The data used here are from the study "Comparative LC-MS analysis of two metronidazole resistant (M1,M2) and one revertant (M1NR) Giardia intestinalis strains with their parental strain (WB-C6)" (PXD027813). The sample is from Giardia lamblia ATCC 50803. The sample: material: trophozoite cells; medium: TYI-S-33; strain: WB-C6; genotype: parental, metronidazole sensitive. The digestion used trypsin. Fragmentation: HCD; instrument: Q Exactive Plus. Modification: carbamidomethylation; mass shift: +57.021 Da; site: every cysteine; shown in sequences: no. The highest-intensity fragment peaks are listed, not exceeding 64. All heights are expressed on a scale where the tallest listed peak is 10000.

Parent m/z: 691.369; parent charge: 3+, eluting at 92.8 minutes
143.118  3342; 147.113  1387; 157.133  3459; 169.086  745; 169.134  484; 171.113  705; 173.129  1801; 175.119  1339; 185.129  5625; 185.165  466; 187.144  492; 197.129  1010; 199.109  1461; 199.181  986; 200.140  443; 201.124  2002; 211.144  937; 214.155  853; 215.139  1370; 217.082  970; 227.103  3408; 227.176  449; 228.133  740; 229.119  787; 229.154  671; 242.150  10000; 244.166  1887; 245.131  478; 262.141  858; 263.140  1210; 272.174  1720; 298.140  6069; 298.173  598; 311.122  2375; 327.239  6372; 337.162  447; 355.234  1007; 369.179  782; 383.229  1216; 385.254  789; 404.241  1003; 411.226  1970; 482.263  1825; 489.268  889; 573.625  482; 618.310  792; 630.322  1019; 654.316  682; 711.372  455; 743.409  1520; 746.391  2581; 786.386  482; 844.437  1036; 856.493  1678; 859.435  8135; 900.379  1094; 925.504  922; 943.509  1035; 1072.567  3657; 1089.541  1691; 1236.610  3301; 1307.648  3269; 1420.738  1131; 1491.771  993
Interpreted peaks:
147.113 → y1
262.141 → y2
489.268 → y4
618.310 → y5
1089.541 → y9
1236.610 → y10
1307.648 → y11
1420.738 → y12
1491.771 → y13
859.435 → y15^2
185.129 → b2
242.150 → b3
355.234 → b4
157.133 → a2
214.155 → a3
327.239 → a4
143.118 → int GI-CO
171.113 → int GI
199.109 → int PE-CO
200.140 → int NL-CO
201.124 → int DI-CO
211.144 → int IP
227.103 → int PE
228.133 → int NL
229.119 → int DI
298.140 → int PEA
411.226 → int IPEA
482.263 → int PEALA
Peptide call: IAGIPEALAFDDIKENLDK (secure)
Explained intensity: 65%
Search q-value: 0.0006
Protein's organism: Giardia intestinalis
Precursor neutral mass: 2071.085 Da